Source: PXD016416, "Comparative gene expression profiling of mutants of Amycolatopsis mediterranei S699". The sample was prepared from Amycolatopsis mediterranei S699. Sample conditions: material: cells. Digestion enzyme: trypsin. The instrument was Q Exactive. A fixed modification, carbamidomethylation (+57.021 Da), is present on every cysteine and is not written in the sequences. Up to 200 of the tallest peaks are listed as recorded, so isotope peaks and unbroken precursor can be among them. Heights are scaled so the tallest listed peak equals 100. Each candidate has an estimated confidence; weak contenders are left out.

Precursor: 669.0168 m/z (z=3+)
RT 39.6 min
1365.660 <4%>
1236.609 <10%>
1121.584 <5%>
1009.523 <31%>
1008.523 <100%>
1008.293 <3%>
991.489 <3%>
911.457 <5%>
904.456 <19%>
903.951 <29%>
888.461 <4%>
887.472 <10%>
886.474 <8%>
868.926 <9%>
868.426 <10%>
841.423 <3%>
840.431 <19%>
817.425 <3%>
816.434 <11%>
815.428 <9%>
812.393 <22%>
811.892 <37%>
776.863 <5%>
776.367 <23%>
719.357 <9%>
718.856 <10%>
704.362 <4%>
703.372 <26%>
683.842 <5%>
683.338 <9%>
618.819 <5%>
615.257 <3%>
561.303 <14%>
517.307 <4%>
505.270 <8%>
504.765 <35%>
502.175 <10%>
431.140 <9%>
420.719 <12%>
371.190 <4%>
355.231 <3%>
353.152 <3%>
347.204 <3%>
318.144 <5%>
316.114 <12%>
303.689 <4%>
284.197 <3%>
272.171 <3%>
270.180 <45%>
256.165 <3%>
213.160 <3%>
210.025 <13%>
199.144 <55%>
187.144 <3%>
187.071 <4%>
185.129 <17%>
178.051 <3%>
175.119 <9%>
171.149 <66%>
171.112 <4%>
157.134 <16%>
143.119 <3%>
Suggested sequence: VVALADAEDLPAHGEAVTAR [99%]
Mods: none
Chemical formula: C86H141N25O30
Precursor error: +0.5 ppm
Intensity explained: 86%
Bonds covered: 15 of 19
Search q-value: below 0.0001
Protein: Histidinol dehydrogenase (hisD, A0A9R0U7M6)
Protein's organism: Amycolatopsis mediterranei
Order not shown by the fragments: G14-E15, A16-V17, T18-A19
Explained peaks:
- y10, 1008.523
- a2, 171.149
- b2, 199.144
- b3, 270.180
- y16(2+), 811.892
- y10(2+), 504.765
- y10 iso1, 1009.523
- y18(2+), 903.951
- y7, 703.372
- y15(2+), 776.367
- y16(2+) iso1, 812.393
- y18(2+) iso1, 904.456
- y8, 840.431
- int(AL), 185.129
- int(AL-28), 157.134
- y11(2+), 561.303
- int(DAE), 316.114
- y8(2+), 420.719
- y17(2+), 868.426
- y14(2+), 718.856
- int(DAED), 431.140
- y1, 175.119
- y17(2+) iso1, 868.926
- y14(2+) iso1, 719.357
- y13(2+), 683.338
- y10(2+) iso1, 505.270
- y12(2+), 618.819
- y13(2+) iso1, 683.842
- y9, 911.457
- y15(2+) iso1, 776.863
- int(AD), 187.071
- int(ALAD), 371.190
- y5, 517.307
- int(VA), 171.112
- y13, 1365.660
- int(VALA), 355.231
- y10-17, 991.489
- y3, 347.204
- int(VAL), 284.197
- int(ALA), 256.165
- int(VA-28), 143.119